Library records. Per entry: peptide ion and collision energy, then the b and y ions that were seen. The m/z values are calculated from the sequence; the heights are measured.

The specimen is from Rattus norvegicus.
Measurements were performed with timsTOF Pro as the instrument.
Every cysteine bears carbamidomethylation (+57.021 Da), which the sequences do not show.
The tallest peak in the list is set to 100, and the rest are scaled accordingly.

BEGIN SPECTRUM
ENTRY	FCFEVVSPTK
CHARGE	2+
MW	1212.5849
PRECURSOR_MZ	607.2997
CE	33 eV
248.160 38% y2 | 308.106 49% b2 | 345.213 100% y3 | 432.245 50% y4 | 531.314 30% y5
630.382 40% y6 | 683.286 49% b5 | 759.425 32% y7 | 906.493 42% y8 | 1066.524 29% y9
END SPECTRUM

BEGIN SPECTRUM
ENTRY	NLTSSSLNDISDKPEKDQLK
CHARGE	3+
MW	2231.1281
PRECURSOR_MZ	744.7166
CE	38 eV
228.134 51% b2 | 329.182 70% b3 | 594.317 34% y10^2+ | 631.377 4% y5 | 650.859 32% y11^2+
708.372 62% y12^2+ | 736.865 23% b14^2+ | 765.394 24% y13^2+ | 817.405 29% b8 | 821.936 39% y14^2+
857.473 28% y7 | 865.452 29% y15^2+ | 908.968 19% y16^2+ | 922.947 33% b17^2+ | 932.432 20% b9
952.484 100% y17^2+ | 985.568 9% y8 | 1003.008 71% y18^2+ | 1043.519 40% b19^2+ | 1045.516 29% b10
1187.627 8% y10 | 1247.575 9% b12 | 1300.711 14% y11 | 1375.670 21% b13
END SPECTRUM

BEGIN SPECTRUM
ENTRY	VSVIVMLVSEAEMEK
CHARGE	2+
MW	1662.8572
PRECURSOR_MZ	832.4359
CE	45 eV
399.260 100% b4 | 407.196 85% y3 | 536.238 26% y4 | 607.276 55% y5 | 736.318 59% y6
823.350 60% y7 | 922.419 66% y8 | 1035.503 56% y9 | 1166.543 66% y10
END SPECTRUM

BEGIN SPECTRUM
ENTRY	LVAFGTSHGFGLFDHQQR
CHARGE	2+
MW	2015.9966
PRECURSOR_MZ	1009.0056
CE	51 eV
431.236 100% y3 | 589.334 46% b6 | 676.366 81% b7 | 813.425 44% b8 | 830.390 55% y6
870.447 14% b9 | 1000.496 76% y8 | 1017.515 46% b10 | 1204.586 65% y10 | 1341.645 63% y11
END SPECTRUM